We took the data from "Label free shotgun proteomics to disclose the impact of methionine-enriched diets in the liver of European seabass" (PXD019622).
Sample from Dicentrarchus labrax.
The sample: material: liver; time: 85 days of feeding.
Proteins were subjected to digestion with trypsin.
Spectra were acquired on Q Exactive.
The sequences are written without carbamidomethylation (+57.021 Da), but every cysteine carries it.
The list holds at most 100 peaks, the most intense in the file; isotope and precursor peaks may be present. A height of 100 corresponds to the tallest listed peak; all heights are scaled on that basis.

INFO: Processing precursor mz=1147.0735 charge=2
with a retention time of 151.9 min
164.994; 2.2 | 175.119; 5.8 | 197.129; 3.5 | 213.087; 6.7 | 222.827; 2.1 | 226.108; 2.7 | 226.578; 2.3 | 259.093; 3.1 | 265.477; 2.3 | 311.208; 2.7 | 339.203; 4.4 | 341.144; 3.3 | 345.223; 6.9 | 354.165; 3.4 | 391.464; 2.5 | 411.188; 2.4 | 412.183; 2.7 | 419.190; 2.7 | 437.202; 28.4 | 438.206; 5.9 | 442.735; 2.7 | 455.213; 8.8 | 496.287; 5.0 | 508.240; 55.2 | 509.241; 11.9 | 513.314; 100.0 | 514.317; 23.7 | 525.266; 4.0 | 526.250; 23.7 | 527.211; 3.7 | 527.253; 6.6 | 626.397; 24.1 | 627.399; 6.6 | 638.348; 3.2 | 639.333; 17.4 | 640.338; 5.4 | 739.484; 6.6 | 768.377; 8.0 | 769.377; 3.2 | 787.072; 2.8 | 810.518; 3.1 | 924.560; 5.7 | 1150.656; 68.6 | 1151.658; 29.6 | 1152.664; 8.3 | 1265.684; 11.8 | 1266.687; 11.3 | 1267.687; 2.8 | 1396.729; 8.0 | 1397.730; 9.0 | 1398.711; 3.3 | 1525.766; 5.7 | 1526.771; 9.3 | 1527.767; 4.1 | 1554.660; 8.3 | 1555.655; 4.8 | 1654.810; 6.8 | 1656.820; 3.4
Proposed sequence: (pyro)-QLETALEEMDPENALLPAGLR (almost certain, 99%)
Mods: cyclisation to pyroglutamate on the N-terminus
Formula: C99H161N25O35S
Calculated mass: 2292.1308 Da
Mass error: +0.7 ppm
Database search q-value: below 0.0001
Source protein: Tropomodulin 2 (tmod2, A0A8C4IL84)
Protein positions: 62-82
Neutral mass: 2292.132 Da
Peak annotations:
m/z 175.119: y1+
m/z 197.129: a2+
m/z 213.087: internal DP
m/z 259.093: internal EE
m/z 339.203: internal LPAG
m/z 341.144: internal PEN
m/z 345.223: y3+
m/z 354.165: b3+
m/z 412.183: internal PENA
m/z 437.202: b4-H2O+
m/z 438.206: b4-H2O+ isotope
m/z 455.213: b4+
m/z 496.287: y5-NH3+
m/z 508.240: b5-H2O+
m/z 509.241: b5-H2O+ isotope
m/z 513.314: y5+
m/z 514.317: y5+ isotope
m/z 525.266: internal PENAL
m/z 526.250: b5+
m/z 527.253: b5+ isotope
m/z 626.397: y6+
m/z 627.399: y6+ isotope
m/z 638.348: internal PENALL
m/z 639.333: b6+
m/z 640.338: b6+ isotope
m/z 739.484: y7+
m/z 768.377: b7+
m/z 769.377: b7+ isotope
m/z 810.518: y8+
m/z 924.560: y9+
m/z 1150.656: y11+
m/z 1151.658: y11+ isotope
m/z 1152.664: y11+ 2nd isotope
m/z 1265.684: y12+
m/z 1266.687: y12+ isotope
m/z 1267.687: y12+ 2nd isotope
m/z 1396.729: y13+
m/z 1397.730: y13+ isotope
m/z 1525.766: y14+
m/z 1526.771: y14+ isotope
m/z 1527.767: y14+ 2nd isotope
m/z 1554.660: b14+
m/z 1555.655: b14+ isotope
m/z 1654.810: y15+